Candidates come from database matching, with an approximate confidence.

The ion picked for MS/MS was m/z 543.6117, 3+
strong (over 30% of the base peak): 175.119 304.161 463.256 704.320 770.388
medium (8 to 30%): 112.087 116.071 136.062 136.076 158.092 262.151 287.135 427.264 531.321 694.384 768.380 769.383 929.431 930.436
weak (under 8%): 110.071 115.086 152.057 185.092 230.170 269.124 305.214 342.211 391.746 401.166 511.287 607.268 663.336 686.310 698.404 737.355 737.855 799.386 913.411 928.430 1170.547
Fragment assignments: y1 = 175.119 | y2 = 304.161 | y5 = 607.268 | y6 = 704.320 | b5++ = 463.256 | b9++ = 663.336 | y1-NH3 = 158.092 | y2-NH3 = 287.135 | y6-H2O = 686.310 | b2-NH3 = 531.321 | b3-NH3 = 694.384 | internal-PS = 185.092 | internal-DPST = 401.166 | imm R-NH3 = 112.087 | imm Y = 136.076 | whole tag = 305.214
Top candidate: [+304.2071]-RSYVDPSTDER (0.80)
Precursor neutral mass: 1627.813 Da

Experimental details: Species of origin: Homo sapiens. Protein digestion was performed with trypsin. Which instrument and fragmentation? Orbitrap Exploris 480 and HCD.